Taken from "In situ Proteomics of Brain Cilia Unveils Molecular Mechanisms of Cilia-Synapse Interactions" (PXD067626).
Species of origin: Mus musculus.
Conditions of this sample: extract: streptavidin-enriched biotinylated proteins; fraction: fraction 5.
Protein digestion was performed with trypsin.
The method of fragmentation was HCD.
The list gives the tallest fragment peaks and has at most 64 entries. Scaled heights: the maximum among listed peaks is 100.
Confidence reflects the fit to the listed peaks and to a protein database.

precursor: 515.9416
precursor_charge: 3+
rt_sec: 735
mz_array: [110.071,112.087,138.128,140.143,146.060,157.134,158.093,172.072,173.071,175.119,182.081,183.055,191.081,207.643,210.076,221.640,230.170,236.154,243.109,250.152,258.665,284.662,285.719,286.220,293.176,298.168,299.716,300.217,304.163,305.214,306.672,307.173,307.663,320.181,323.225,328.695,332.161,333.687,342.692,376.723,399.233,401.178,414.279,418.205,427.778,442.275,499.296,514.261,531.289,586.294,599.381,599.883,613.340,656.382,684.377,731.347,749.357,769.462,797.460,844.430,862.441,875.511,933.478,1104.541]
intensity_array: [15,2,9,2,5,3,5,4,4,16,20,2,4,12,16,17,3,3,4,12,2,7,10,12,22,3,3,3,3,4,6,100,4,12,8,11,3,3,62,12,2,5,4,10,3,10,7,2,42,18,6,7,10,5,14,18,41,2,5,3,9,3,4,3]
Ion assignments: y1 +R (175.119); y2 +E (304.163); y3 +N (418.205); y4 +L (531.289); y5 +W(diox) (749.357); y6 +L (862.441); y7 +A (933.478); y9 +GN (1104.541); b1 +(tmtpro)-H (442.275); b1^2 (221.640); b2 +G (499.296); b2^2 (250.152); b3 +N (613.340); b3^2 (307.173); b4 +A (684.377); b4^2 (342.692); b5 +L (797.460); b5^2 (399.233); y1-NH3 (158.093); y3-NH3 (401.178); y4-NH3 (514.261); y5-H2O (731.347); y6-H2O (844.430); b3-H2O^2 (298.168); b4-H2O^2 (333.687); a1 (414.279); a4 (656.382); a5 (769.462); internal-GN (172.072); internal-GNA (243.109); internal-LW(diox) (332.161); imm H (110.071); imm R-NH3 (112.087); intact tag (305.214)
Call: (tmtpro)-HGNALW(diox)LNER (90%)
Precursor mass error: +0.6 ppm
Matched intensity: 66%
Bond coverage: 9 of 9
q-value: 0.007
Organism: Mus musculus
Precursor neutral mass: 1544.803 Da
Stretches of unproven order: none